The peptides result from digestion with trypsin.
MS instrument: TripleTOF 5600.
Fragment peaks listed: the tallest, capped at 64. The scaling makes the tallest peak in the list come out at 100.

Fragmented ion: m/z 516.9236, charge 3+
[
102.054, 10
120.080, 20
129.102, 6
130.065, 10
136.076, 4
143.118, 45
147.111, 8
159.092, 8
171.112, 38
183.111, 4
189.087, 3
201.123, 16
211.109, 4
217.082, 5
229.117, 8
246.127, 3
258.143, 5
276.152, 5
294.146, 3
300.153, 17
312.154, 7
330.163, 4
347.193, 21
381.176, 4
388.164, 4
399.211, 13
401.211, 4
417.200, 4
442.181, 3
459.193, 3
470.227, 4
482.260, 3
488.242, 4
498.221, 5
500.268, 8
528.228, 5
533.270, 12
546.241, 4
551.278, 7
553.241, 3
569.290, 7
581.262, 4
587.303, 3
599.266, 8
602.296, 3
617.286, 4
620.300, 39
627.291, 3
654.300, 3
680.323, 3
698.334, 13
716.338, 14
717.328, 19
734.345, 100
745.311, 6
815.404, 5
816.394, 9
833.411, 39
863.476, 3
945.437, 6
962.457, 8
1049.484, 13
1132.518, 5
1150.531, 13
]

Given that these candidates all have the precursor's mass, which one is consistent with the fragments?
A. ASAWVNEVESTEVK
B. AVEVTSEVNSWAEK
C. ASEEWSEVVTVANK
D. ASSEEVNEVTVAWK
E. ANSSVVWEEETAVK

(B)
b and y ions matched in the spectrum: 1 for A, 16 for B, 1 for C, 1 for D and 1 for E.

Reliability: secure, 99%
Peak assignments: immonium E = 102.054 | y1-H2O = 129.102 | y2-NH3²⁺ = 130.065 | a2 = 143.118 | y1 = 147.111 | immonium W = 159.092 | b2 = 171.112 | internal VT-H2O = 183.111 | internal TS = 189.087 | internal VT = 201.123 | internal SE = 217.082 | internal VE = 229.117 | y2-H2O = 258.143 | y2 = 276.152 | b3 = 300.153 | y3-NH3 = 330.163 | y3 = 347.193 | internal NSWA = 459.193 | b5-H2O = 482.260 | b5 = 500.268 | y4 = 533.270 | b6-H2O = 569.290 | b6 = 587.303 | y5-H2O = 602.296 | y5 = 620.300 | b7-H2O = 698.334 | b7 = 716.338 | y6-NH3 = 717.328 | y6 = 734.345 | b8 = 815.404 | y7-NH3 = 816.394 | y7 = 833.411 | y8-NH3 = 945.437 | y8 = 962.457 | y9 = 1049.484 | y10-H2O = 1132.518 | y10 = 1150.531